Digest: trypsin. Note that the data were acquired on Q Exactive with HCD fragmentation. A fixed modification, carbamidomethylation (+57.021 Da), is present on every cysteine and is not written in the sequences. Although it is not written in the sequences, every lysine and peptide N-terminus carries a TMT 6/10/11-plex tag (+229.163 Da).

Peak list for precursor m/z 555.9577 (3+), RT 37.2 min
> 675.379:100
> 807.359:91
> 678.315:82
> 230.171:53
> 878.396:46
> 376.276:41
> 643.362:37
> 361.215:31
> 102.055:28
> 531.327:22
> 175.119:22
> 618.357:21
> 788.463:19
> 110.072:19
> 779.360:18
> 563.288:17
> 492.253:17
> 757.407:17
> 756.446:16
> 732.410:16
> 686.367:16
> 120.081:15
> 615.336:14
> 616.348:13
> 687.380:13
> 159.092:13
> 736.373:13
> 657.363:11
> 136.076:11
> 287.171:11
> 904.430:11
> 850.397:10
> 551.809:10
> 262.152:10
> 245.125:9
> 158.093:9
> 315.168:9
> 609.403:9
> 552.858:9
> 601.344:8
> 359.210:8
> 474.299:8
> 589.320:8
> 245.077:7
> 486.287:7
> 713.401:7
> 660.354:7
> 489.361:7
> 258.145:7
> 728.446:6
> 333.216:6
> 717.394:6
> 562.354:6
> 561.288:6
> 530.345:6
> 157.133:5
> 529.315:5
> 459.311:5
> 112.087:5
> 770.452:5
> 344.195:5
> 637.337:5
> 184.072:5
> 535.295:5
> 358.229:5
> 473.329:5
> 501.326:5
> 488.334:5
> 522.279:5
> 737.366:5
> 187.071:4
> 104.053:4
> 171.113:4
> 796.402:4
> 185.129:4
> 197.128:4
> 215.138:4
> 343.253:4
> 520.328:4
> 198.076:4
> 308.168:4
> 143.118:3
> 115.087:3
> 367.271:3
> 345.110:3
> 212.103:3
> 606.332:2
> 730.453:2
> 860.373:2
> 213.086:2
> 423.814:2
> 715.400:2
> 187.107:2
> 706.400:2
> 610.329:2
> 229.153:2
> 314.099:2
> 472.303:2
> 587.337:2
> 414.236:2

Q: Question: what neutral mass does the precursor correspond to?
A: 1664.851 Da, calculated as (m/z − 1.00728) × 3.

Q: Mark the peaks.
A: 102.055: immonium E | 104.053: immonium M | 112.087: immonium R-NH3 | 143.118: internal LG-CO | 157.133: internal AL-CO | 158.093: y1-NH3 | 171.113: internal LG | 175.119: y1 | 185.129: internal AL | 187.071: internal AD | 187.107: internal VS | 230.171: tag ion | 245.077: internal DE | 245.125: y2-NH3 | 258.145: internal LGS | 262.152: y2 | 315.168: internal LGSG | 333.216: a1 | 344.195: y3-NH3 | 361.215: b1 | 474.299: y4 | 492.253: b2 | 531.327: y5 | 535.295: a3 | 563.288: b3 | 618.357: y6 | 657.363: y7-H2O | 675.379: y7 | 678.315: b4 | 770.452: y8-H2O | 779.360: a5 | 788.463: y8 | 807.359: b5 | 850.397: a6 | 878.396: b6

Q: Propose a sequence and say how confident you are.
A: MMADEALGSGLVSR
Confidence: 0.99
Runners-up: nothing close

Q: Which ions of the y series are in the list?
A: y1, y2, y4, y5, y6, y7 and y8.

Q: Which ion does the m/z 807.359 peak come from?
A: m/z 807.359 is labelled b5, which refers to the first 5 residues (MMADE), charge 1+.

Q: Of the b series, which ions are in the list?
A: b1, b2, b3, b4, b5 and b6.